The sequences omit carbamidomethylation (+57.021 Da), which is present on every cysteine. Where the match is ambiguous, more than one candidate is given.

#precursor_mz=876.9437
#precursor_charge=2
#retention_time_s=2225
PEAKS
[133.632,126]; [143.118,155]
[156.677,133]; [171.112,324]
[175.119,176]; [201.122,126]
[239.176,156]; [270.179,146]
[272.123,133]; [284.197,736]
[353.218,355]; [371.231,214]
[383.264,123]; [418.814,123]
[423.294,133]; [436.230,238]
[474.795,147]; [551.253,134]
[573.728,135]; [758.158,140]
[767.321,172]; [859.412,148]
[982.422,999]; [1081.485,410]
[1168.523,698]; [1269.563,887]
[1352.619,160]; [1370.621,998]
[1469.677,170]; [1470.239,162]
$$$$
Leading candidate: IGIVTTSVSQSEDNFR
Probability correct: 0.99
Molecular formula: C74H121N21O28 | Calculated mass: 1751.8690 Da | Mass error: +2.2 ppm | Explained intensity: 78% | Backbone bonds with an ion: 11 of 15 | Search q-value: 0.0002 | Termini: one end was not made by the enzyme
Peak labels: 175.119 [y1] | 436.230 [y3] | 551.253 [y4] | 767.321 [y6] | 982.422 [y8] | 1081.485 [y9] | 1168.523 [y10] | 1269.563 [y11] | 1370.621 [y12] | 1469.677 [y13] | 171.112 [b2] | 284.197 [b3] | 383.264 [b4] | 1352.619 [y12-H2O] | 143.118 [a2] | 201.122 [internal VT] | 270.179 [internal GIV] | 371.231 [internal GIVT]

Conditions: Peptides were generated by digestion with trypsin. Tandem mass spectra were obtained on Q Exactive HF by means of HCD fragmentation.